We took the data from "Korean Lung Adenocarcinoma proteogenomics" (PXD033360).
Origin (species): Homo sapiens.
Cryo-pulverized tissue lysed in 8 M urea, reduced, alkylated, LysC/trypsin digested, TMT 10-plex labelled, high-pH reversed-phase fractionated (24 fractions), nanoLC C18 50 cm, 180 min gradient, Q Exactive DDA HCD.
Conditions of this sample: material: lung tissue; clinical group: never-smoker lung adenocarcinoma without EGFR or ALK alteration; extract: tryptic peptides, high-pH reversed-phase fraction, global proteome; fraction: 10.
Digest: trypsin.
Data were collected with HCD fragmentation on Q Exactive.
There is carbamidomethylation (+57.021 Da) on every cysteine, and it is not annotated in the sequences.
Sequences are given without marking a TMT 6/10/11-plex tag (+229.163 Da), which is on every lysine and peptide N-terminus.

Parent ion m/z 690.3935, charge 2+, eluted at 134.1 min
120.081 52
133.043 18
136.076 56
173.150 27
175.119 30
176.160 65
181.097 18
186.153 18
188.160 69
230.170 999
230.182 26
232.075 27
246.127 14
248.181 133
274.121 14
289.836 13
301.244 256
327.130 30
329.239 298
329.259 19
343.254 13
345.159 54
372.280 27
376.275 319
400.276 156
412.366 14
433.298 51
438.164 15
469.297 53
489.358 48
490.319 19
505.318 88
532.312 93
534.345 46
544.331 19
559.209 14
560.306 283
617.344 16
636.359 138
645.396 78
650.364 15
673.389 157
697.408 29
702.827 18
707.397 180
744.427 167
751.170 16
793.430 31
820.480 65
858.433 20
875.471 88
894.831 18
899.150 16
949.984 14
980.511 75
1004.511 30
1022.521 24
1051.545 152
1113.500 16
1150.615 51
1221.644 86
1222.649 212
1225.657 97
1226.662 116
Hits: {"VACIAMEK": 0.99}
PTMs: only the fixed ones | Formula: C54[13C]8H108N12[15N]2O16S2 | Error: +0.5 ppm | Matched intensity: 70% | Protein's organism: Homo sapiens | Order taken from the database: none
Explained peaks:
120.081 52 unknown
133.043 18 C(cam) immonium
136.076 56 unknown
173.150 27 unknown
175.119 30 unknown
176.160 65 unknown
181.097 18 unknown
186.153 18 unknown
188.160 69 unknown
230.170 999 cleaved tag
230.182 26 unknown
232.075 27 AC internal
246.127 14 CI-28 internal
248.181 133 unknown
274.121 14 CI internal
289.836 13 unknown
301.244 256 a1
327.130 30 unknown
329.239 298 b1
329.259 19 unknown
343.254 13 unknown
345.159 54 ACI internal
372.280 27 a2
376.275 319 y1
400.276 156 b2
412.366 14 unknown
433.298 51 unknown
438.164 15 unknown
469.297 53 unknown
489.358 48 unknown
490.319 19 unknown
505.318 88 y2
532.312 93 a3
534.345 46 unknown
544.331 19 unknown
559.209 14 unknown
560.306 283 b3
617.344 16 unknown
636.359 138 y3
645.396 78 a4
650.364 15 unknown
673.389 157 b4
697.408 29 unknown
702.827 18 unknown
707.397 180 y4
744.427 167 b5
751.170 16 unknown
793.430 31 unknown
820.480 65 y5
858.433 20 unknown
875.471 88 b6
894.831 18 unknown
899.150 16 unknown
949.984 14 unknown
980.511 75 y6
1004.511 30 b7
1022.521 24 unknown
1051.545 152 y7
1113.500 16 unknown
1150.615 51 unknown
1221.644 86 unknown
1222.649 212 unknown
1225.657 97 unknown
1226.662 116 unknown